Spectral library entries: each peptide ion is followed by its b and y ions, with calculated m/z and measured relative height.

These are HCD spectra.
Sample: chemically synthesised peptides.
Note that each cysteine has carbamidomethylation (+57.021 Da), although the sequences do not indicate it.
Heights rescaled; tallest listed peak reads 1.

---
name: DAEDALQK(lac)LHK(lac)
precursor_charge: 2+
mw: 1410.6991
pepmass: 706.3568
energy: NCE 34
mz: [110.071,187.071,316.114,431.141,469.277,502.178,669.393,743.321,910.536,981.573]
intensity: [0.43,0.06,0.39,1.00,0.40,0.72,0.51,0.07,0.61,0.41]
annotation: ["immonium H","b2","b3","b4","y3","b5","y4","b7","y6","y7"]

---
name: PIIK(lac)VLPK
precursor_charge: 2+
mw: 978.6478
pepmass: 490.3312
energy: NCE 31
mz: [147.113,211.144,244.166,324.228,357.250,385.263,441.805,456.318,524.344,623.413,656.434,736.497,769.518,833.549,882.602]
intensity: [0.35,0.76,1.00,0.17,0.20,0.04,0.02,0.11,0.23,0.31,0.46,0.08,0.86,0.01,0.30]
annotation: ["y1","b2","y2","b3","y3","y6^2+","y7^2+","y4","b4","b5","y5","b6","y6","b7","y7"]

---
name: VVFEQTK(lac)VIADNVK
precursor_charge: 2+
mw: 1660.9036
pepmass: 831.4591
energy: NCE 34
mz: [147.113,199.144,246.181,346.213,360.224,475.251,475.255,479.782,502.277,530.306,546.288,594.335,594.337,603.314,659.372,704.361,758.441,904.477,958.557,1003.546,1059.604,1116.630,1187.663,1187.667,1316.706,1463.774,1562.842]
intensity: [0.16,0.89,0.11,0.21,0.33,0.53,0.53,0.02,0.01,0.04,0.97,0.03,0.03,0.04,1.00,0.04,0.84,0.07,0.55,0.03,0.81,0.01,0.38,0.38,0.34,0.34,0.01]
annotation: ["y1","b2","y2","b3","y3","y4","b4","y8^2+","b8^2+","y9^2+","y5","y10^2+","b10^2+","b5","y6","b6","y7","b7","y8","b8","y9","b9","y10","b10","y11","y12","y13"]

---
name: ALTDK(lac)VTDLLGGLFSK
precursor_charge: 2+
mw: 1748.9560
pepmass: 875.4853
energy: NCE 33
mz: [147.113,185.128,234.145,286.176,381.213,401.203,494.297,551.319,601.319,608.340,675.387,700.388,721.424,801.435,834.508,949.535,1029.546,1050.583,1149.651,1349.767,1464.794,1565.842]
intensity: [0.16,0.31,0.22,0.11,0.31,0.08,0.10,0.18,0.13,0.65,0.02,0.04,0.30,0.02,0.25,0.24,0.04,1.00,0.64,0.17,0.17,0.08]
annotation: ["y1","b2","y2","b3","y3","b4","y4","y5","b5","y6","y12^2+","b6","y7","b7","y8","y9","b9","y10","y11","y12","y13","y14"]

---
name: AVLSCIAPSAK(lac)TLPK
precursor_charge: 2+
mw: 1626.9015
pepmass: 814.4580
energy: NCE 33
mz: [147.113,171.113,244.166,284.197,357.250,371.229,457.271,458.297,585.813,658.413,729.451,816.483,913.535,984.572,1097.656,1271.666]
intensity: [0.16,0.35,0.22,0.20,0.03,0.09,0.03,0.07,0.08,0.05,0.03,0.05,1.00,0.64,0.19,0.03]
annotation: ["y1","b2","y2","b3","y3","b4","y8^2+","y4","b11^2+","y5","y6","y7","y8","y9","y10","b12"]

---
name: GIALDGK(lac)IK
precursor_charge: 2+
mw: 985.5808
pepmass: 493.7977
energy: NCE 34
mz: [147.113,171.113,242.150,260.197,373.226,460.313,517.334,632.361,745.445,816.483]
intensity: [0.20,0.92,0.46,0.21,0.02,0.07,0.56,1.00,0.63,0.81]
annotation: ["y1","b2","b3","y2","y6^2+","y3","y4","y5","y6","y7"]

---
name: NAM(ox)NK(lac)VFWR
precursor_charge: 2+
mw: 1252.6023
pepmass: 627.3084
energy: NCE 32
mz: [175.119,186.087,333.123,361.198,447.166,508.267,534.768,540.253,570.287,607.335,647.282,807.451,921.494,1068.530,1079.498]
intensity: [1.00,0.33,0.20,0.52,0.18,0.99,0.08,0.08,0.05,0.91,0.08,0.35,0.82,0.26,0.01]
annotation: ["y1","b2","b3","y2","b4","y3","y7^2+","b8^2+","y8^2+","y4","b5","y5","y6","y7","b8"]

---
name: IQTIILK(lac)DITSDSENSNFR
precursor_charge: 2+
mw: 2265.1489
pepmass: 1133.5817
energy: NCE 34
mz: [175.119,242.150,343.198,436.230,456.282,523.262,569.366,637.305,766.348,853.380,968.407,1055.439,1156.487,1269.571,1384.598,1584.714,1697.798,1810.882]
intensity: [0.56,0.98,1.00,0.11,0.39,0.16,0.13,0.28,0.09,0.94,0.22,0.42,0.59,0.40,0.48,0.32,0.17,0.17]
annotation: ["y1","b2","b3","y3","b4","y4","b5","y5","y6","y7","y8","y9","y10","y11","y12","y13","y14","y15"]

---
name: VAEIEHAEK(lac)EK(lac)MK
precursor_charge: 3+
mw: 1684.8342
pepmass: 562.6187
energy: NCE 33
mz: [147.113,171.113,278.153,300.155,478.269,572.787,607.312,637.308,693.850,750.378,758.372,793.890,807.428,879.421,936.471,1007.508,1144.567,1273.609]
intensity: [0.56,0.50,0.33,0.07,0.35,0.94,0.22,0.29,0.34,0.06,0.60,1.00,0.29,0.07,0.50,0.80,0.43,0.19]
annotation: ["y1","b2","y2","b3","y3","y8^2+","y4","y9^2+","y10^2+","b7","y11^2+","y12^2+","y5","b8","y6","y7","y8","y9"]

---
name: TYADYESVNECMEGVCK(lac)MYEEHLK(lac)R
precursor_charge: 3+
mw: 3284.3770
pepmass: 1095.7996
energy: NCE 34
mz: [175.119,265.118,313.193,336.155,375.235,451.182,488.319,523.767,614.246,625.378,743.288,754.421,883.463,1046.526,1177.567,1179.005,1377.683,1693.804]
intensity: [0.40,1.00,0.03,0.19,0.32,0.35,0.36,0.03,0.06,0.64,0.04,0.48,0.43,0.75,0.67,0.05,0.32,0.11]
annotation: ["y1","b2","y4^2+","b3","y2","b4","y3","y7^2+","b5","y4","b6","y5","y6","y7","y8","y17^2+","y9","y12"]

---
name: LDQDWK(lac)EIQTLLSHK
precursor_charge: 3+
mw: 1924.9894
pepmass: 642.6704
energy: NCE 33
mz: [142.589,147.113,229.118,284.172,357.177,371.204,472.204,484.288,494.225,597.372,658.283,698.420,727.904,785.417,826.478,858.399,939.562,987.442,1068.605,1268.721]
intensity: [0.04,0.41,0.57,0.41,0.12,0.73,0.20,0.58,0.07,0.45,0.19,1.00,0.08,0.09,0.75,0.11,0.48,0.23,0.73,0.38]
annotation: ["y2^2+","y1","b2","y2","b3","y3","b4","y4","b7^2+","y5","b5","y6","y11^2+","y12^2+","y7","b6","y8","b7","y9","y10"]

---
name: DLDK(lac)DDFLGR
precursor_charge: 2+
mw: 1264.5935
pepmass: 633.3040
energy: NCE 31
mz: [175.119,229.118,232.140,344.145,345.224,461.735,492.293,519.249,544.261,546.248,607.320,659.288,722.347,774.315,921.384,922.463,1034.468,1037.490,1150.574]
intensity: [0.11,0.38,0.39,0.10,0.22,0.05,0.37,0.05,0.04,0.01,0.42,0.02,1.00,0.01,0.01,0.43,0.01,0.78,0.01]
annotation: ["y1","b2","y2","b3","y3","y7^2+","y4","y8^2+","b4","b9^2+","y5","b5","y6","b6","b7","y7","b8","y8","y9"]